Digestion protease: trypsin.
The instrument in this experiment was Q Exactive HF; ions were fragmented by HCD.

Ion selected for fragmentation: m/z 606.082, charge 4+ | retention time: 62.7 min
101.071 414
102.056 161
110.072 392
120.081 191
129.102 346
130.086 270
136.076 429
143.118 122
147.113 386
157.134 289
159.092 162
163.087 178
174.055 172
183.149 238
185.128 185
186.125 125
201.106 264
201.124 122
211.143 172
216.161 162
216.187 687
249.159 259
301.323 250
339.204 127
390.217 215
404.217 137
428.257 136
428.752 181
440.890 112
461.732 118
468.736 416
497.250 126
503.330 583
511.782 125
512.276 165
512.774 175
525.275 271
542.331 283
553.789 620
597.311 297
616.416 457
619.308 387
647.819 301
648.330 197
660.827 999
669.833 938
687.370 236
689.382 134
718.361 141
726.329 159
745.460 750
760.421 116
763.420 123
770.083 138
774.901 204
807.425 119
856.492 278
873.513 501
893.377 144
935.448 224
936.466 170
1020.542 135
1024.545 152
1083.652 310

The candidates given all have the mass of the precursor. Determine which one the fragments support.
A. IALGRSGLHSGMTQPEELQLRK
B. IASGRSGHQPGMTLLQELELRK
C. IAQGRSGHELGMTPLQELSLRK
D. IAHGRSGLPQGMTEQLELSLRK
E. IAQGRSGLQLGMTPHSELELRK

C

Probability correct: 99%
Explained peaks: 101.071 -> immonium Q | 102.056 -> immonium E | 110.072 -> immonium H | 129.102 -> y1-18 | 130.086 -> y1-17 | 147.113 -> y1 | 157.134 -> a2 | 183.149 -> internal PL-28 | 185.128 -> b2 | 201.124 -> internal LS | 211.143 -> internal PL | 249.159 -> y6^3 | 339.204 -> internal PLQ | 404.217 -> b8^2 | 428.257 -> y7-18^2 | 428.752 -> y7-17^2 | 468.736 -> b9^2 | 503.330 -> y4 | 525.275 -> b10^2 | 542.331 -> y9^2 | 553.789 -> b11^2 | 616.416 -> y5 | 619.308 -> b12^2 | 660.827 -> b13-18^2 | 669.833 -> b13^2 | 718.361 -> b14^2 | 745.460 -> y6 | 770.083 -> y21^3 | 774.901 -> b15^2 | 807.425 -> b8 | 856.492 -> y7-17 | 873.513 -> y7 | 936.466 -> b9 | 1083.652 -> y9